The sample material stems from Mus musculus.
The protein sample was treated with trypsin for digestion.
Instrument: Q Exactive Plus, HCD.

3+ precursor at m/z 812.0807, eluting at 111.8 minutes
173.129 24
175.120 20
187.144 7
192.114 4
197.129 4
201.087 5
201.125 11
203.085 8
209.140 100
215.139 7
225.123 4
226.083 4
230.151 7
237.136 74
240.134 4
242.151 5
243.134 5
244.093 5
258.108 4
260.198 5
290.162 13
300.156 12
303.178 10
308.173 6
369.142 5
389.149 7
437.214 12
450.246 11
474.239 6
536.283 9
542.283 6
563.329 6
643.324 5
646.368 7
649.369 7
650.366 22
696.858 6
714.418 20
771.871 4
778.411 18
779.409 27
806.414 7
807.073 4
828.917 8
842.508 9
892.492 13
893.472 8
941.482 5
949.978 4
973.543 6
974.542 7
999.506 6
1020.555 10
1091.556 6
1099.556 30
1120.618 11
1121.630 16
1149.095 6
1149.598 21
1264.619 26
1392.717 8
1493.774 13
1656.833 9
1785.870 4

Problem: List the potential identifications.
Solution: HVAEVLEYTKDEQLESLFQR
Match probability: 99%

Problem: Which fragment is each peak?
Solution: 175.120: y1 +R, 303.178: y2 +Q, 450.246: y3 +F, 563.329: y4 +L, 650.366: y5 +S, 779.409: y6 +E, 892.492: y7 +L, 1020.555: y8 +Q, 1149.598: y9 +E, 1264.619: y10 +D, 1392.717: y11 +K, 696.858: y11^2+, 1493.774: y12 +T, 1656.833: y13 +Y, 828.917: y13^2+, 1785.870: y14 +E, 949.978: y15^2+ +L, 999.506: y16^2+ +V, 1099.556: y18^2+ +AE, 1149.095: y19^2+ +V, 237.136: b2 +HV, 308.173: b3 +A, 437.214: b4 +E, 536.283: b5 +V, 649.369: b6 +L, 778.411: b7 +E, 941.482: b8 +Y, 643.324: b11^2+ +TKD, 771.871: b13^2+ +EQ, 290.162: b3-H2O, 209.140: a2, 806.414: precursor-NH3^3+, 173.129: int SL-CO, 201.087: int AE, 201.125: int SL, 215.139: int LE-CO, 225.123: int LE-H2O, 230.151: int TK, 242.151: int QL, 243.134: int LE, 258.108: int EQ, 300.156: int VAE

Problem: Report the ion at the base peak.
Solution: Peak m/z 209.140 -> a2: the first 2 residues (HV), charge 1+, minus CO.

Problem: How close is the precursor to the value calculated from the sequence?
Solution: Theoretical m/z 812.0798; mass error +1.1 ppm.